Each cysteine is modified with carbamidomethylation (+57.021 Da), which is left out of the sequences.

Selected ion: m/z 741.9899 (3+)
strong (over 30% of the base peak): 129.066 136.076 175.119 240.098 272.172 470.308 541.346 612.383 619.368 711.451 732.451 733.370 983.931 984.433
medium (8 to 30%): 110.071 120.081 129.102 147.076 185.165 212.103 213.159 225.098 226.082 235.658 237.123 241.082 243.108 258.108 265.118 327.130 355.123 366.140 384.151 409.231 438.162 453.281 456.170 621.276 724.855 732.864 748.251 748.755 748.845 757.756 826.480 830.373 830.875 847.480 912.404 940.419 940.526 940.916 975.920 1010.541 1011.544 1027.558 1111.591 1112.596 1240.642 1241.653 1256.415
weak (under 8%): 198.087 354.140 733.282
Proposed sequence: EQSGYYECSASNDVAAPVVR with a sodium ion in place of a proton (+21.982 Da); the site is not settled
Reliability: 90%
Alternative assignments: -
Observed mass: 2222.948 Da
Peak labels:
136.076 imm Y
175.119 y1
235.658 y4(2+)
240.098 b2-H2O
241.082 b2-NH3
258.108 b2
327.130 b3-H2O
384.151 b4-H2O
453.281 y4-NH3
470.308 y4
541.346 y5
612.383 y6
711.451 y7
748.845 y14(2+)
826.480 y8
830.373 y15(2+)
830.875 y15(2+) 13C
940.419 y17(2+)
940.526 y9
940.916 y17(2+) 13C
983.931 y18(2+)
984.433 y18(2+) 13C
1027.558 y10

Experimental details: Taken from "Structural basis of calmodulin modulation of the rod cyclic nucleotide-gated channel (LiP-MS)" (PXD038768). Sample from Bos taurus. The sample: material: rod outer segment membranes. The proteins underwent trypsin digestion. Peptides were fragmented with HCD and the spectra were recorded on Orbitrap Exploris 480.